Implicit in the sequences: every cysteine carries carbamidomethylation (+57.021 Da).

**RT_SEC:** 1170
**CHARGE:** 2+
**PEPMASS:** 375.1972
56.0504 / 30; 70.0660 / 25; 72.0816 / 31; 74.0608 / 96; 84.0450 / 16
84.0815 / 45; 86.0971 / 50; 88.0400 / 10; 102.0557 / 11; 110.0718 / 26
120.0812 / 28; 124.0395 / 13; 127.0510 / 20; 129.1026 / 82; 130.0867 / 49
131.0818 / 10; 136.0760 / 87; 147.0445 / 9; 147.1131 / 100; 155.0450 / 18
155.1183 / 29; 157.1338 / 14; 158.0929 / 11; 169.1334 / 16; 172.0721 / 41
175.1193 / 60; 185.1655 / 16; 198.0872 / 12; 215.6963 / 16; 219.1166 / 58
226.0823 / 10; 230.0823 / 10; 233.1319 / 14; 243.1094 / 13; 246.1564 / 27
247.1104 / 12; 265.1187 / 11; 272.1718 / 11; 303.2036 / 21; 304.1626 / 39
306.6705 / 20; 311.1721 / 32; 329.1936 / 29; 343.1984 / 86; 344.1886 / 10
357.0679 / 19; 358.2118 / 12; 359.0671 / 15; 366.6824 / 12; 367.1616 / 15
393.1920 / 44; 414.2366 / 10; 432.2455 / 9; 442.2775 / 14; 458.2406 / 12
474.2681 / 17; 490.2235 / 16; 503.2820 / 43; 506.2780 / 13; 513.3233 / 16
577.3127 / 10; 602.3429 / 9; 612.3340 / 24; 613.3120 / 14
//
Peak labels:
147.11 y1
343.20 precursor-CH4SO++
129.10 y1-H2O
219.12 a2
130.09 y1-NH3
84.08 imm K-NH3
503.28 y5
72.08 imm V
303.20 y3
84.05 imm E-H2O
247.11 b2
366.68 precursor-NH3++
102.06 imm E
414.24 y4-H2O
432.25 y4
602.34 y6
Sequence: M(+15.99)VAEGVK
How sure: 99%
PTMs: oxidation on M1
Formula: C31H56N8O11S
Calculated monoisotopic mass: 748.3789 Da
Matched intensity: 35%
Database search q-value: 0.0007
Neutral mass: 748.380 Da

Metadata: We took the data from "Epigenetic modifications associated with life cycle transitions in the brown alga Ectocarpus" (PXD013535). In terms of species, the sample is from Ectocarpus siliculosus. Recorded for this sample: strain: Ec32; material: histones from isolated nuclei; extract: acid-extracted histones, SDS-PAGE gel band, protease digest. Digestion enzyme: trypsin. Spectra were acquired by HCD fragmentation; the instrument was Q Exactive HF-X.